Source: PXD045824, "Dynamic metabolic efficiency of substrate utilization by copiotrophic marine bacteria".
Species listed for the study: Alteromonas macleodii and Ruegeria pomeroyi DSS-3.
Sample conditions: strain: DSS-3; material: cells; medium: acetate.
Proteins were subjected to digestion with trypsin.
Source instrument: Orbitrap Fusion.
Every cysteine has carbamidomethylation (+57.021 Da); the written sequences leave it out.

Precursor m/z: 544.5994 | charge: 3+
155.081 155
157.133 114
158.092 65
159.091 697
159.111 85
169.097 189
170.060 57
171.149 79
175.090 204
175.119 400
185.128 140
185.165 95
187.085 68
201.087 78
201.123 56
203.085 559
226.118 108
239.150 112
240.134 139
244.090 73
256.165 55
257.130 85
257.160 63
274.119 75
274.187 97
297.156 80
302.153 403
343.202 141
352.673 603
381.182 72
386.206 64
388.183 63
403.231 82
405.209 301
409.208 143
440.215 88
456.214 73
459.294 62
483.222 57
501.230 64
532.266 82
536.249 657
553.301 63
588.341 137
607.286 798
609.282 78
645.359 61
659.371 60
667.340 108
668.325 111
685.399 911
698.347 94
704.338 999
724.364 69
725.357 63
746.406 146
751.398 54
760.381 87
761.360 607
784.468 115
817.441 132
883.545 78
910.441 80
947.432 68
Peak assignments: 704.34 -> y6 | 607.29 -> y5 | 159.09 -> immonium W | 536.25 -> y4 | 761.36 -> y7 | 352.67 -> y6^2 | 203.09 -> AM internal | 175.12 -> y1 | 405.21 -> y3 | 175.09 -> AM-CO internal | 169.10 -> PA internal | 155.08 -> GP internal | 240.13 -> b2-NH3 | 239.15 -> b2-H2O | 668.33 -> b6-NH3 | 226.12 -> GPA internal | 667.34 -> b6-H2O | 440.22 -> b4-NH3 | 910.44 -> b8-H2O | 201.09 -> EA internal | 456.21 -> b8-NH3^2 | 381.18 -> y7^2 | 947.43 -> y8 | 158.09 -> y1-NH3 | 386.21 -> b3 | 257.16 -> b2 | 388.18 -> y3-NH3 | 553.30 -> b5-NH3
Potential peptides:
#1 QKEALDWGPAMTER - 0.99
Modifications: none; Error: -0.6 ppm; Explained intensity: 64%; Organism: Ruegeria pomeroyi
Apparently also in the isolation window: LAAAQDQIASAEAAAVK [z=3] - 185.13 -> b2 | 256.17 -> b3 | 459.29 -> y5 | 659.37 -> y7 | 698.35 -> b7 | 746.41 -> y8 | 817.44 -> y9